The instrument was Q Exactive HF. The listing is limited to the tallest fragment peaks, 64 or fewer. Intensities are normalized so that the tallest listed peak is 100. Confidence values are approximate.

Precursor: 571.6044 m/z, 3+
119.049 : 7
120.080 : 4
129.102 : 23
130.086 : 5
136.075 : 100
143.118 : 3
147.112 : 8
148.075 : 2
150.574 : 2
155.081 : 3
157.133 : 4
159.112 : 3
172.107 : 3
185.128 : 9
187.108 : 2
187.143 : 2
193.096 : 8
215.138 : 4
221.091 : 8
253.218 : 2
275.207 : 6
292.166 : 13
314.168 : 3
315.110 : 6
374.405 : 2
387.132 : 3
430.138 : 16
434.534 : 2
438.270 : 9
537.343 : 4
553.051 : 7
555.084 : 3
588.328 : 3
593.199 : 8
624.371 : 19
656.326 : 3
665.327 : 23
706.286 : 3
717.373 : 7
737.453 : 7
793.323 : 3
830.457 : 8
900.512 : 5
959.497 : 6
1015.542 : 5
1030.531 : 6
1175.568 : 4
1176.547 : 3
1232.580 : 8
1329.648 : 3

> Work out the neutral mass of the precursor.
Multiplying (m/z − 1.00728) by 3 gives a neutral mass of 1711.791 Da.

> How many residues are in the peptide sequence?
Number of residues: 14.

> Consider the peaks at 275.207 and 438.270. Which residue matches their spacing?
The interval measures 163.063 and matches tyrosine (Y), residue mass 163.063.

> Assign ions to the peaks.
129.102: y1-H2O | 130.086: y1-NH3 | 136.075: Y immonium | 147.112: y1 | 155.081: int(PG) | 159.112: int(SV-CO) | 187.108: int(SV) | 193.096: a2 | 221.091: b2 | 275.207: y2 | 292.166: int(YK) | 315.110: int(PGC[+57.0215]) | 430.138: int(PGC[+57.0215]D) | 438.270: y3 | 537.343: y4 | 593.199: int(PGC[+57.0215]DY) | 624.371: y5 | 656.326: y11-H2O^2 | 665.327: y11^2 | 706.286: int(PGC[+57.0215]DYI) | 737.453: y6 | 900.512: y7 | 1015.542: y8 | 1175.568: y9 | 1329.648: y11

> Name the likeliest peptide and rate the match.
YGYPGC[+57.0215]DYISVYKK
Reliability: firm, 99%

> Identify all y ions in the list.
y1, y2, y3, y4, y5, y6, y7, y8, y9 and y11.